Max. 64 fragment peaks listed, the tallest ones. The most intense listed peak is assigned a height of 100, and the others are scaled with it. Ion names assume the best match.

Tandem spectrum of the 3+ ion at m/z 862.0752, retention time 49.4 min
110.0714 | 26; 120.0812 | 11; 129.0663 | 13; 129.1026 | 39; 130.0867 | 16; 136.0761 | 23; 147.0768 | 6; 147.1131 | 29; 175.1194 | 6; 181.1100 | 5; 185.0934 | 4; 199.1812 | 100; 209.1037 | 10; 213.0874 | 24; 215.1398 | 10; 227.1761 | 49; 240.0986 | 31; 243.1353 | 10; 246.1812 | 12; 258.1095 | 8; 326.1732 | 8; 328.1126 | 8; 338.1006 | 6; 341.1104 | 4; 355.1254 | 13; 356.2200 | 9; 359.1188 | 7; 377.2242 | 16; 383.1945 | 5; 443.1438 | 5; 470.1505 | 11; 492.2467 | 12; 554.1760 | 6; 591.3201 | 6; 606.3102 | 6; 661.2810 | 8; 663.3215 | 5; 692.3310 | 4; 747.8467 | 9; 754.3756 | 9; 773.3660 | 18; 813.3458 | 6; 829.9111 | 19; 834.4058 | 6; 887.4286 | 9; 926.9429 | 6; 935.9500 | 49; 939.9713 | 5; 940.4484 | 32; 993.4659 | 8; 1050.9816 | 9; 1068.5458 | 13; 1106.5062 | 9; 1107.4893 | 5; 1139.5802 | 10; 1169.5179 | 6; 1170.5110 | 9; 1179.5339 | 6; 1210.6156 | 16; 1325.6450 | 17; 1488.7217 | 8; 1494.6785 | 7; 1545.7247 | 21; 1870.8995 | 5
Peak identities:
129.1026  y1-H2O
130.0867  y1-NH3
136.0761  Imm-Y
147.1131  y1
185.0934  DP-CO internal
199.1812  a2
213.0874  DP internal
215.1398  LE-CO internal
227.1761  b2
240.0986  EQ-H2O internal
243.1353  LE internal
246.1812  y2
258.1095  EQ internal
326.1732  PDL internal
328.1126  DDP internal
356.2200  b3
359.1188  QDD internal
377.2242  y3
383.1945  PDLG internal
443.1438  DDPD internal
492.2467  y4
591.3201  y5
661.2810  PDLGYD internal
663.3215  y12 2+
754.3756  y6
773.3660  y14 2+
829.9111  y15 2+
887.4286  y16 2+
926.9429  y17-H2O 2+
935.9500  y17 2+
940.4484  y8
993.4659  y18 2+
1050.9816  y19 2+
1068.5458  y9
1106.5062  y20-NH3 2+
1139.5802  y10
1170.5110  y21-H2O 2+
1179.5339  y21 2+
1210.6156  y11
1325.6450  y12
1488.7217  y13
1545.7247  y14
1870.8995  y17
Suggested sequence: LLEQDDPDLGYDAAKGEYVDMVK [secure]
Theoretical neutral mass: 2583.2051 Da
Share of listed intensity explained: 81%
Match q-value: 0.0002
Neutral mass: 2583.204 Da

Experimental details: Enzyme used for proteolysis: trypsin. Peptide fragmentation: HCD.